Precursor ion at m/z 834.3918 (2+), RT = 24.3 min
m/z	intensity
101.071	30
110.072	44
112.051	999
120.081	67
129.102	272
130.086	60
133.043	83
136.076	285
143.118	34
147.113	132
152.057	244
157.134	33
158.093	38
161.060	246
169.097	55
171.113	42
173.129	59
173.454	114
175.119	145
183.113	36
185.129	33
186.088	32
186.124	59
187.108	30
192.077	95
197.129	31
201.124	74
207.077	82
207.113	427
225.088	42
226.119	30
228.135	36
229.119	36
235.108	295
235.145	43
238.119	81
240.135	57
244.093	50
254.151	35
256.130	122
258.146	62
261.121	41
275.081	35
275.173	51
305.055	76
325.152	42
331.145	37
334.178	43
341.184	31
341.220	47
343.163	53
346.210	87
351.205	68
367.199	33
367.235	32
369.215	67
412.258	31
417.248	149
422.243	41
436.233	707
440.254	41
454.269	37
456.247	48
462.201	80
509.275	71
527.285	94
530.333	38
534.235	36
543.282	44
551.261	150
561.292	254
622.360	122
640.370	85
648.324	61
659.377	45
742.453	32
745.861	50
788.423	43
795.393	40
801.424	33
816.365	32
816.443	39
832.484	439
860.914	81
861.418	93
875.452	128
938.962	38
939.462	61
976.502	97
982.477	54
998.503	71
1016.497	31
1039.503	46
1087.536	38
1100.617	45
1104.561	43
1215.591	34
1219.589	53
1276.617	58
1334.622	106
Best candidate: AYVDDQTSEEIAAQK, probability 99%
PTMs: none
Formula: C70H110N18O29
Calculated mass: 1666.7686 Da
Bonds covered: 13 of 14
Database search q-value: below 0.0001
What each peak is:
* 101.071 = immonium Q
* 129.102 = y1-H2O
* 130.086 = y1-NH3
* 136.076 = immonium Y
* 147.113 = y1
* 207.113 = a2
* 235.108 = b2
* 258.146 = y2-NH3
* 275.173 = y2
* 334.178 = b3
* 346.210 = y3
* 417.248 = y4
* 530.333 = y5
* 659.377 = y6
* 788.423 = y7
* 875.452 = y8
* 976.502 = y9
* 1087.536 = y10-NH3
* 1104.561 = y10
* 1219.589 = y11
* 1334.622 = y12

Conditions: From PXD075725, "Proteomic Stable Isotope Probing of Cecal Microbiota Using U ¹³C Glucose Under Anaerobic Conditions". Enzyme: trypsin. Spectra from Orbitrap Fusion Lumos, fragmentation method HCD.